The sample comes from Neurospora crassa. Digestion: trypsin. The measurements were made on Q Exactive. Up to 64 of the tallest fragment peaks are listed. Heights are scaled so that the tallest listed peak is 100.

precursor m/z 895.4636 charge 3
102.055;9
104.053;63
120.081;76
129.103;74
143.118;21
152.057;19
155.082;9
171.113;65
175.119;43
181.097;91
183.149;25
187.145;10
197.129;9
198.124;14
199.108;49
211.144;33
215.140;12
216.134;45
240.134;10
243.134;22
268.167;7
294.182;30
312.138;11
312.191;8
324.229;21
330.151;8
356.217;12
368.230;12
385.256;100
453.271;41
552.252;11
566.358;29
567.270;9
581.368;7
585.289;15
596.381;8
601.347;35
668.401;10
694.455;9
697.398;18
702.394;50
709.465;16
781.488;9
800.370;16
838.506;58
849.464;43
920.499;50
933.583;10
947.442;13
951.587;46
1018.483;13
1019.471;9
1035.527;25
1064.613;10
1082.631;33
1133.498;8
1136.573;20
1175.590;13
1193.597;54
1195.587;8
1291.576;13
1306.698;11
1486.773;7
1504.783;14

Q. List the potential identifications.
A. GLSKPLLELMPTLGTDAFTFS[Phospho]PIR (very high)

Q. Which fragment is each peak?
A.
175.119 → y1
385.256 → y3
552.252 → y4
800.370 → y6
947.442 → y7
1018.483 → y8
1133.498 → y9
1291.576 → y11
171.113 → b2
596.381 → b6
709.465 → b7
838.506 → b8
951.587 → b9
1082.631 → b10
601.347 → y5-H3PO4
702.394 → y6-H3PO4
849.464 → y7-H3PO4
920.499 → y8-H3PO4
1035.527 → y9-H3PO4
1136.573 → y10-H3PO4
1193.597 → y11-H3PO4
1306.698 → y12-H3PO4
1504.783 → y14-H3PO4
240.134 → b3-H2O
368.230 → b4-H2O
933.583 → b9-H2O
1064.613 → b10-H2O
143.118 → a2
181.097 → int(PT-H2O)
183.149 → int(PL-CO)
187.145 → int(TL-CO)
197.129 → int(TL-H2O)
198.124 → int(SK-H2O)
199.108 → int(PT)
211.144 → int(PL)
215.140 → int(TL)
216.134 → int(SK)
243.134 → int(LE)
294.182 → int(PTL-H2O)
312.138 → int(MPT-H2O)
312.191 → int(PTL)
324.229 → int(PLL)
330.151 → int(MPT)
356.217 → int(LLE)
453.271 → int(PLLE)
566.358 → int(PLLEL)
585.289 → int(PTLGTD)
697.398 → int(PLLELM)
102.055 → immonium E
104.053 → immonium M
120.081 → immonium F

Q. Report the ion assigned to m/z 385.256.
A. The peak at m/z 385.256 belongs to y3, i.e. the last 3 residues (PIR), charge 1+.

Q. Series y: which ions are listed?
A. y1, y3, y4, y6, y7, y8, y9 and y11.